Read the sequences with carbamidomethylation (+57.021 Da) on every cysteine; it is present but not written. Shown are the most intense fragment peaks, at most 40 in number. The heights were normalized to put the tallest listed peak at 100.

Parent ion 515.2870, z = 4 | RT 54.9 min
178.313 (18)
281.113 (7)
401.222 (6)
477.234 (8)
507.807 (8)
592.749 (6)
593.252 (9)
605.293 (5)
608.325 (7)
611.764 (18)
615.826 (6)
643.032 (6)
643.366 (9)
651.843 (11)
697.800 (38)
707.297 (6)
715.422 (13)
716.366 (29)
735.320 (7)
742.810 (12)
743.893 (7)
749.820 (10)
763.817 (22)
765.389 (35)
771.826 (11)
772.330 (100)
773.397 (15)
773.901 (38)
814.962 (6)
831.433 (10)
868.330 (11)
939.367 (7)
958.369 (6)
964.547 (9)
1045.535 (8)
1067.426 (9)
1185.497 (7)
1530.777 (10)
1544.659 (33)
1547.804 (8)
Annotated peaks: 1045.535 (z10); 814.962 (z15++); 643.032 (z18+++); 715.422 (c6); 507.807 (c9++); 643.366 (z18+++ isotope)
Top candidate: DGIQRKTVVHGGSLIPHPF
P(correct): 60%
Measured neutral mass: 2057.119 Da

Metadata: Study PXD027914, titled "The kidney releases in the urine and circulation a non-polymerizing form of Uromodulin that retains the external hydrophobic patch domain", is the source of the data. The material is from Homo sapiens. Experimental condition: method: Orbitrap Fusion Lumos, chymotrypsin digest, EThcD. The protease used was chymotrypsin. Fragmentation: EThcD.